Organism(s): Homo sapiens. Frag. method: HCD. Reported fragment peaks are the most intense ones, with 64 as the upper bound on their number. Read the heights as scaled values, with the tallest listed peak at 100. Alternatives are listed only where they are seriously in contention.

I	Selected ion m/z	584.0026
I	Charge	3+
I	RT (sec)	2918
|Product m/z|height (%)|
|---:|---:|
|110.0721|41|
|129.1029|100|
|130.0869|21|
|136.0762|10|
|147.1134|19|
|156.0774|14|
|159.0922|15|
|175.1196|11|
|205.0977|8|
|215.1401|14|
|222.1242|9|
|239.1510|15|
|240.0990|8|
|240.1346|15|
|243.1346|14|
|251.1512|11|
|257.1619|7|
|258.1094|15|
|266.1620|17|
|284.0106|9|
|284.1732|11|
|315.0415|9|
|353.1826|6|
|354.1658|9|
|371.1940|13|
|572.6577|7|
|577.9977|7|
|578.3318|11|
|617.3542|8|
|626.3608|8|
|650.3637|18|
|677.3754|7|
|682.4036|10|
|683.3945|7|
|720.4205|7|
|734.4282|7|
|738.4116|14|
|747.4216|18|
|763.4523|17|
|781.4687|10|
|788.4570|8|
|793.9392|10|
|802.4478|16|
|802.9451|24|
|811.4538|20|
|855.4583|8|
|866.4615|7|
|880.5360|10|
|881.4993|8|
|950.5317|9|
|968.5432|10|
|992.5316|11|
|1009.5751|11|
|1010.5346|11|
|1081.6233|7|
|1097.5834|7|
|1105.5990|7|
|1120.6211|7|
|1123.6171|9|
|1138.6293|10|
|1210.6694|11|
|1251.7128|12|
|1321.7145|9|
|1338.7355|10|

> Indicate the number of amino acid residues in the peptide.
Residue count: 14.

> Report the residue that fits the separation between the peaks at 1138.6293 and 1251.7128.
Delta = 113.0835; match: leucine or isoleucine (L/I) (residue mass 113.0841).

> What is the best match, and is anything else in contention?
KQEILEEVVRELHK
P(correct): 0.99
Alternatives: n/a

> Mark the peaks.
- 147.11: y(1)
- 284.17: y(2)
- 682.40: y(5)
- 781.47: y(6)
- 880.54: y(7)
- 1009.58: y(8)
- 1138.63: y(9)
- 1251.71: y(10)
- 626.36: y(10)^2
- 747.42: y(12)^2
- 811.45: y(13)^2
- 257.16: b(2)
- 677.38: b(11)^2
- 802.45: b(13)^2
- 129.10: y(1)-H2O
- 130.09: y(1)-NH3
- 266.16: y(2)-H2O
- 1120.62: y(9)-H2O
- 617.35: y(10)-H2O^2
- 738.41: y(12)-H2O^2
- 802.95: y(13)-NH3^2
- 239.15: b(2)-H2O
- 240.13: b(2)-NH3
- 793.94: b(13)-NH3^2
- 578.00: prec-H2O^3
- 578.33: prec-NH3^3
- 215.14: int EI-CO
- 240.10: int QE-H2O
- 243.13: int EI
- 251.15: int LH
- 258.11: int QE
- 353.18: int QEI-H2O
- 371.19: int QEI
- 110.07: immonium H

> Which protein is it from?
Ena/VASP-like protein (EVL, Q9UI08), residues 384 to 397.